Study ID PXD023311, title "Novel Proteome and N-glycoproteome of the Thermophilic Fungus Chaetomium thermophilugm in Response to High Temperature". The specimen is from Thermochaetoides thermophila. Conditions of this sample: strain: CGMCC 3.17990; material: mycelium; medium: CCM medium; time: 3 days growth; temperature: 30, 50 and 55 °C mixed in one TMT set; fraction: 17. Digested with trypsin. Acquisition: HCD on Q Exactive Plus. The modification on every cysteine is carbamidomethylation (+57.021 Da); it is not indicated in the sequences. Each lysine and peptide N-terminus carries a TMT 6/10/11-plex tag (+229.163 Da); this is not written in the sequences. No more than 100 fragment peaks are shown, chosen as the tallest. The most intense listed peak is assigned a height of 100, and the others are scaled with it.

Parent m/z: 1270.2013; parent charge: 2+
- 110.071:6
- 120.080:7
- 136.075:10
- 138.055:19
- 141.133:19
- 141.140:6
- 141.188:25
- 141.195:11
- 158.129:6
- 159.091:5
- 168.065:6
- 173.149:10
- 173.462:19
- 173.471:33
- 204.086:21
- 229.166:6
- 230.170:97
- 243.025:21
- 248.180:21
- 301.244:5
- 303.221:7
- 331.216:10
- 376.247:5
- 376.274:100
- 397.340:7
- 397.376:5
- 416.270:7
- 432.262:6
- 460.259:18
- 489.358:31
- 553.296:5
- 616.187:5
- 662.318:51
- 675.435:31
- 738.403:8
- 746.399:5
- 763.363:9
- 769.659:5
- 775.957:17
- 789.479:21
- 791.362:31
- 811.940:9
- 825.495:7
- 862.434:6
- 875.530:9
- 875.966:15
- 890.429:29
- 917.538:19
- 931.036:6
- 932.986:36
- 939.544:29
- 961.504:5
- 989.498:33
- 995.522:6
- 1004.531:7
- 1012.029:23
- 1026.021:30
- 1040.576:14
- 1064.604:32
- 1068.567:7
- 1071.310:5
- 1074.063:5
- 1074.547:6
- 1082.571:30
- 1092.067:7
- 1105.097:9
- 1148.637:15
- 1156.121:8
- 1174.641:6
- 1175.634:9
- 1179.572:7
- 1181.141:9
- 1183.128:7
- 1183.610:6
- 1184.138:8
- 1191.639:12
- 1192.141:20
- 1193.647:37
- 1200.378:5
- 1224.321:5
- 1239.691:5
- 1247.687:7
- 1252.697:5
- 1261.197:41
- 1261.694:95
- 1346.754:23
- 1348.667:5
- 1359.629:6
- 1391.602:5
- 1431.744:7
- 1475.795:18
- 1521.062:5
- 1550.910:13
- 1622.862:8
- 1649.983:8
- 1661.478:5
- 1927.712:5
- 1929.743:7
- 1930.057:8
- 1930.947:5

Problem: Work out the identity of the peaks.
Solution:
y1	376.274
whole tag	230.170
precursor-NH3++	1261.694
b4	662.318
precursor-H2O++	1261.197
y7	1193.647
b12++	932.986
b7	989.498
y6	1064.604
y2	489.358
y3	675.435
b5	791.362
b13++	1026.021
b14++	1082.571
b6	890.429
y11++	939.544
b8	1346.754
y4	789.479
y5	917.538
b2	460.259
b9	1475.795
y8++	775.957
b11++	875.966
y13++	1040.576
y8	1550.910
b1	331.216
y7-H2O	1175.634
a5	763.363
b10++	811.940
y14++	1105.097
b9++	738.403
b10	1622.862
y9	1649.983
y9++	825.495
a1	303.221
imm. F	120.080
a2	432.262
y11-NH3++	931.036
a6	862.434
imm. W	159.091
a7	961.504
b14-NH3++	1074.063

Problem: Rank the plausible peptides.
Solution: {"TESDEVVKEFQNWIK": "99%"}